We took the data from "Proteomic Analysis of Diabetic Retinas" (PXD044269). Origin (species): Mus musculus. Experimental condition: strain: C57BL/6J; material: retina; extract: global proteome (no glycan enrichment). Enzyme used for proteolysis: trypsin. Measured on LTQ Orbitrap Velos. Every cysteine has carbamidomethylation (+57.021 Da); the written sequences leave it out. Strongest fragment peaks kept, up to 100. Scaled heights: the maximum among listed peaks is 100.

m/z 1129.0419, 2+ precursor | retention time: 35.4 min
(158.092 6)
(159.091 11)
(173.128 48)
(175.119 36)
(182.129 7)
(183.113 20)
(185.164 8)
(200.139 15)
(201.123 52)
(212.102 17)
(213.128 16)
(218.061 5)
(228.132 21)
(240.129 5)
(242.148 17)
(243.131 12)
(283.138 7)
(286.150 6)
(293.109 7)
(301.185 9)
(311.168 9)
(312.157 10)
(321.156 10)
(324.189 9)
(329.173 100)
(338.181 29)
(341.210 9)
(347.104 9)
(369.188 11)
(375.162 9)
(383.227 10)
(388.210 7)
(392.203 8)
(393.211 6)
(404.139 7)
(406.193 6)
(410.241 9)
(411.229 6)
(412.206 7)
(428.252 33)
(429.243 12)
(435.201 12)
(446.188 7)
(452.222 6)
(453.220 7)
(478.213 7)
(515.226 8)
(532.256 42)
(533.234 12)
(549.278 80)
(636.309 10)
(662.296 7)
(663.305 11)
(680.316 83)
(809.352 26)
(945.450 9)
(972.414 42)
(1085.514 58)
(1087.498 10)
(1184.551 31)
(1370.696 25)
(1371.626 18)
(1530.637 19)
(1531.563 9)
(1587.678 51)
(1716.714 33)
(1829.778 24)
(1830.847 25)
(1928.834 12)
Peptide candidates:
- SLQVLEGCWVLYEMPNYR - confident, 99%
PTMs: only the fixed ones; Elemental formula: C102H153N25O29S2; Precursor error: -0.7 ppm; Explained intensity: 60%; Backbone bonds with an ion: 11 of 17; From protein: Gamma-crystallin C (Crygc, Q61597); Taxon: Mus musculus; Neutral mass: 2256.069 Da; Stretches of unproven order: S1-L2, Q3-V4, L5-E6, G7-V10
What each peak is:
175.119	y1
338.181	y2
452.222	y3
549.278	y4
680.316	y5
809.352	y6
972.414	y7
1085.514	y8
1587.678	y12
201.123	b2
428.252	b4
158.092	y1-NH3
321.156	y2-NH3
435.201	y3-NH3
532.256	y4-NH3
663.305	y5-NH3
183.113	b2-H2O
311.168	b3-H2O
312.157	b3-NH3
410.241	b4-H2O
411.229	b4-NH3
173.128	a2
301.185	a3
200.139	QV-CO internal
212.102	PN internal
218.061	GC internal
228.132	QV internal
242.148	LQ internal
243.131	LE internal
404.139	GCW internal
406.193	LYE internal
159.091	Imm-W